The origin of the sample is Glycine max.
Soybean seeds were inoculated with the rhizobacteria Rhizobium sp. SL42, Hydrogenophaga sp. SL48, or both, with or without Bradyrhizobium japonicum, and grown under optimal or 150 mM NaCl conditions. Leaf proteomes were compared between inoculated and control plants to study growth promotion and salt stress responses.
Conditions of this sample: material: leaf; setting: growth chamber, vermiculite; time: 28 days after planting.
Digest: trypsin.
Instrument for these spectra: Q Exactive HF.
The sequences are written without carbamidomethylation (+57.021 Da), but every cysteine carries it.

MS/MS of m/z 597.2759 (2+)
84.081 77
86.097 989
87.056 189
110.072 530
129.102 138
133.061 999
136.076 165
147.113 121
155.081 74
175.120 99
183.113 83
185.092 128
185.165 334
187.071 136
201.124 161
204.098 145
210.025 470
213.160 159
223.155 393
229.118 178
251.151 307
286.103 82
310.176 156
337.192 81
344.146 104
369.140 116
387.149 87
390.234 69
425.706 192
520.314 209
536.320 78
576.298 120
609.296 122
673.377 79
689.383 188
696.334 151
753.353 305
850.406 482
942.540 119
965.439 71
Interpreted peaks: L/I immonium at 86.097, y8 at 850.406, y7 at 753.353, y8^2 at 425.706, b2 at 229.118, a2 at 201.124, y6 at 696.334, y5 at 609.296, b3 at 344.146, y1 at 175.120, y9 at 965.439
First choice: LDDPGSGTFER
Probability: 0.99
Mods: none
Formula: C50H76N14O20
Theoretical neutral mass: 1192.5360 Da
Precursor error: +1.0 ppm
Bond coverage: 6 of 10
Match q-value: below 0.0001
Likely interfering peptide: HLSVVHPIYK (2+, m/z 596.85): y1 at 147.113, b2 at 251.151, y2 at 310.176, y4 at 520.314, b5 at 536.320, b6 at 673.377, y8 at 942.540